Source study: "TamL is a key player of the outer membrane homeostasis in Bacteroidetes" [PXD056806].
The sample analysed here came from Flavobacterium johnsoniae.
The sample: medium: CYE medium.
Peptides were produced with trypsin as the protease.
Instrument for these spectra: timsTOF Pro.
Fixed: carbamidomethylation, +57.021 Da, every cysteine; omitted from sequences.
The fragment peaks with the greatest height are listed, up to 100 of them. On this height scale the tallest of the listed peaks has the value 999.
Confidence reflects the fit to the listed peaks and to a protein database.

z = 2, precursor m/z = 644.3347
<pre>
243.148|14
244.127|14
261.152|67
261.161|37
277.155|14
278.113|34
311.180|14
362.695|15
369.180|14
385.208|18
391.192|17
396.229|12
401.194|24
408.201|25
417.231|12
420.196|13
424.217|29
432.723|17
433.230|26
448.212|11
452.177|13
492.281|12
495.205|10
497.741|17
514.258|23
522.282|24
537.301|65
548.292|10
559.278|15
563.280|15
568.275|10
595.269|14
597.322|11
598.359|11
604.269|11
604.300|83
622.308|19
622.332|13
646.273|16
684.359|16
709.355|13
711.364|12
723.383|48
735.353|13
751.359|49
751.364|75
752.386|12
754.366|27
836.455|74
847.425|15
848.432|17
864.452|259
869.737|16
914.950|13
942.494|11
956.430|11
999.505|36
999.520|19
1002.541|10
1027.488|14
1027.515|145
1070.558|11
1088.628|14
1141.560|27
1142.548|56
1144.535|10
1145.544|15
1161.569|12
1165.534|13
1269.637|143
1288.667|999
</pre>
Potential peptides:
1) RFNWFLYNK, secure, 99%
Modifications: none; Formula: C64H86N16O13; Monoisotopic mass: 1286.6560 Da; Cleavages seen: 5 of 8; Precursor neutral mass: 1286.655 Da; Order not fixed by the main ion series: R1-W4
Interpreted peaks: y2-NH3 (244.127) | y2 (261.152) | b3-NH3 (401.194) | y3 (424.217) | b6++ (432.723) | b7++ (514.258) | y4 (537.301) | b4 (604.300) | y5 (684.359) | b5 (751.364) | a6 (836.455) | b6-NH3 (847.425) | b6-NH3 13C (848.432) | b6 (864.452) | a7 (999.520) | b7 (1027.515) | b8 (1141.560)